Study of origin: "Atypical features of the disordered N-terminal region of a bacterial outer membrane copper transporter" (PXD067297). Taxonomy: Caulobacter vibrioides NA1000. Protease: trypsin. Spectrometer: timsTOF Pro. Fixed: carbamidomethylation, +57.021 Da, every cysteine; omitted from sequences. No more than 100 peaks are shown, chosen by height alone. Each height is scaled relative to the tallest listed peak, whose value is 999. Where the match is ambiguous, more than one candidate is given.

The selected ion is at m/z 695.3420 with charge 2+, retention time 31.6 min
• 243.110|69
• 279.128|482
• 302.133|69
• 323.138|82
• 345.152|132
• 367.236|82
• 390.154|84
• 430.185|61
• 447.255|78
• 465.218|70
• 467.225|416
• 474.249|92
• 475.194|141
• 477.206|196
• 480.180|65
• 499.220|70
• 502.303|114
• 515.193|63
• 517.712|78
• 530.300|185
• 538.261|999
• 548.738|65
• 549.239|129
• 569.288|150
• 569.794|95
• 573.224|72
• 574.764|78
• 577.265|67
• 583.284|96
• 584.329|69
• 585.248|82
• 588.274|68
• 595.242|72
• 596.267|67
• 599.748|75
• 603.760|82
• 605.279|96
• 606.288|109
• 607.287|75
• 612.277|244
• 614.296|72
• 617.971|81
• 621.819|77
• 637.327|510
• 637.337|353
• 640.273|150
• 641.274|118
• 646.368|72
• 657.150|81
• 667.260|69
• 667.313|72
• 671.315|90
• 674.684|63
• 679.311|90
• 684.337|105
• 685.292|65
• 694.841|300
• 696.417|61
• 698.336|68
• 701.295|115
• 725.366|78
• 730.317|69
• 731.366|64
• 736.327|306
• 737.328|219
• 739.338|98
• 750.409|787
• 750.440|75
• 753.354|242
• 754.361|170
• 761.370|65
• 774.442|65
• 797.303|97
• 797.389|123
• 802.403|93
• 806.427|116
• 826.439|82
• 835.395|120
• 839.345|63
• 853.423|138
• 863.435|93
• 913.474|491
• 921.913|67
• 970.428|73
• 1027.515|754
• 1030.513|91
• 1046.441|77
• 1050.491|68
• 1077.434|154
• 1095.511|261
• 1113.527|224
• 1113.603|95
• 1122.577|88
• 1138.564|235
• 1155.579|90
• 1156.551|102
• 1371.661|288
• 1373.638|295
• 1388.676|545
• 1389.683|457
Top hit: FSQNYLVAYRE
How sure: 99%
Next best: nothing close
Mods: none
Molecular formula: C64H92N16O19
Monoisotopic mass: 1388.6725 Da
Error: -2.2 ppm
Share of listed intensity explained: 45%
Bonds covered: 8 of 10
Source protein: TonB-dependent receptor (CCNA_01859, A0A0H3C8C8)
Location: 200-210
Taxon: Caulobacter vibrioides
Measured neutral mass: 1388.669 Da
Stretches of unproven order: F1-S2, Y9-R10
Annotated peaks: [(467.225, "y3"), (538.261, "y4"), (637.327, "y5"), (750.409, "y6"), (913.474, "y7"), (1027.515, "y8"), (1155.579, "y9"), (477.206, "b4"), (640.273, "b5"), (753.354, "b6"), (621.819, "b10^2"), (1138.564, "y9-NH3"), (569.288, "y9-H2O^2"), (345.152, "b3-H2O"), (736.327, "b6-NH3"), (835.395, "b7-NH3"), (612.277, "a5"), (1389.683, "p"), (447.255, "internal YLVA"), (569.794, "y9-H2O^2 13C"), (641.274, "b5 13C"), (737.328, "b6-NH3 13C"), (754.361, "b6 13C")]